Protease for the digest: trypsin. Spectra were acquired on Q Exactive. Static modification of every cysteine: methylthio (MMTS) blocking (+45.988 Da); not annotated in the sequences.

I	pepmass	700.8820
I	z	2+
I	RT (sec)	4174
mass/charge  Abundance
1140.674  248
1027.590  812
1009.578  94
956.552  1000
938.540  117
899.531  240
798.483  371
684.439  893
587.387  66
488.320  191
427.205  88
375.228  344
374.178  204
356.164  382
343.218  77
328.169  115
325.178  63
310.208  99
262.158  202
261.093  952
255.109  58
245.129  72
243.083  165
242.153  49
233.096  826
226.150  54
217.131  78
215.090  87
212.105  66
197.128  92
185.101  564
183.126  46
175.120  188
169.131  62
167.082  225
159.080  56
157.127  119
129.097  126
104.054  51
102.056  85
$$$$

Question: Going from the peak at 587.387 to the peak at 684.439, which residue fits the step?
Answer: Taking the difference yields 97.052, in agreement with proline (P), residue mass 97.053.

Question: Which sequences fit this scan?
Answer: EMLAGTNPVIISR (high)

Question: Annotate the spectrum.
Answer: 175.120 = y1 +R | 488.320 = y4 +IIS | 587.387 = y5 +V | 684.439 = y6 +P | 798.483 = y7 +N | 899.531 = y8 +T | 956.552 = y9 +G | 1027.590 = y10 +A | 1140.674 = y11 +L | 261.093 = b2 +EM | 374.178 = b3 +L | 938.540 = y9-H2O | 1009.578 = y10-H2O | 243.083 = b2-H2O | 356.164 = b3-H2O | 427.205 = b4-H2O | 102.056 = a1 | 233.096 = a2 | 197.128 = int. PV | 104.054 = immonium M

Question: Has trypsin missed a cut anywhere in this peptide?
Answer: It has none.

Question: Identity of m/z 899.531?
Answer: The ion observed at m/z 899.531 is y8. It represents the last 8 residues (TNPVIISR), charge 1+.

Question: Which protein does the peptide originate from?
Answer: Probable linoleate 9S-lipoxygenase 3 (LOX1.3, Q43189), residues 371 to 383; number of other genes with the same peptide: 3.

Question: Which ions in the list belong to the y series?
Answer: y1, y4, y5, y6, y7, y8, y9, y10 and y11.